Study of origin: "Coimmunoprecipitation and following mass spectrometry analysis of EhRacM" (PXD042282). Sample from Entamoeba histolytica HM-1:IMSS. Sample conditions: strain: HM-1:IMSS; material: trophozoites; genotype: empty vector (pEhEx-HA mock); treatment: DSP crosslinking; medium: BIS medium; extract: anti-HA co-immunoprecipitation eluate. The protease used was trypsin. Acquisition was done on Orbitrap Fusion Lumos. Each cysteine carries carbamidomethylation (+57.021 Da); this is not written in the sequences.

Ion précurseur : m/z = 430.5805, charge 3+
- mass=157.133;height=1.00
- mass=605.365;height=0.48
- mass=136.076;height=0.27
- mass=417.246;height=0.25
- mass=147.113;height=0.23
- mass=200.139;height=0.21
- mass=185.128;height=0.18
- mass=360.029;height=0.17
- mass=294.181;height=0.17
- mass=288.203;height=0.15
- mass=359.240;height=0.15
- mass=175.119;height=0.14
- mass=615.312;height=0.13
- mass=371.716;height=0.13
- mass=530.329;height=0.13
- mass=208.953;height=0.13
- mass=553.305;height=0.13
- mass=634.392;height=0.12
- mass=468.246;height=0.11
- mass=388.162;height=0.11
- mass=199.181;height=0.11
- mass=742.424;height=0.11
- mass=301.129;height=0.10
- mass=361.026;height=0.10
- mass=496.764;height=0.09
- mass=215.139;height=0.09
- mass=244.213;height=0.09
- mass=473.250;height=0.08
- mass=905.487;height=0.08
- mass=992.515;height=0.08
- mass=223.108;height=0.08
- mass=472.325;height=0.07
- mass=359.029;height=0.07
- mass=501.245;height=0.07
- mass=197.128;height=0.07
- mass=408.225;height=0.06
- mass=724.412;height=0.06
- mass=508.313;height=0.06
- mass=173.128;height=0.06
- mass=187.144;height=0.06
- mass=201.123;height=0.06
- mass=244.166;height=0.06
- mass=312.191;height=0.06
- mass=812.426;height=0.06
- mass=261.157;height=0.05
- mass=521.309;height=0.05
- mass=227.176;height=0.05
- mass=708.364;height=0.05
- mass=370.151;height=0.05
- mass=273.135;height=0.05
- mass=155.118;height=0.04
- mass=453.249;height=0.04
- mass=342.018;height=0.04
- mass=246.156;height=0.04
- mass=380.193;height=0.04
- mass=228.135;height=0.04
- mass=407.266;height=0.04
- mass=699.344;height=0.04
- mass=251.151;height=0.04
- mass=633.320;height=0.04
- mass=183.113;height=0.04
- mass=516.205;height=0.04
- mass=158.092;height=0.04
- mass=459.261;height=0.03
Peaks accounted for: 147.113: y1 +K; 294.181: y2 +F; 407.266: y3 +L; 508.313: y4 +T; 605.365: y5 +P; 742.424: y6 +H; 371.716: y6(2+); 905.487: y7 +Y; 453.249: y7(2+); 992.515: y8 +S; 496.764: y8(2+); 553.305: y9(2+) +L; 185.128: b2 +AI; 724.412: y6-18; 157.133: a2; 173.128: int. LS-28; 183.113: int. LS-18; 187.144: int. TL-28; 197.128: int. TL-18; 199.181: int. IL-28; 201.123: int. LS; 215.139: int. TL; 227.176: int. IL; 273.135: int. YH-28; 301.129: int. YH; 312.191: int. PTL; 370.151: int. SYH-18; 388.162: int. SYH; 459.261: int. PTLF; 501.245: int. LSYH; 136.076: Imm-Y
Proposed peptide: AILSYHPTLFK
Match confidence: firm, 99%
Chemical formula: C63H96N14O15
Calculated monoisotopic mass: 1288.7180 Da
Mass error: +1.3 ppm
Intensity explained: 59%
Bonds covered: 9 of 10
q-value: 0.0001
Organism: Entamoeba histolytica
Precursor neutral mass: 1288.720 Da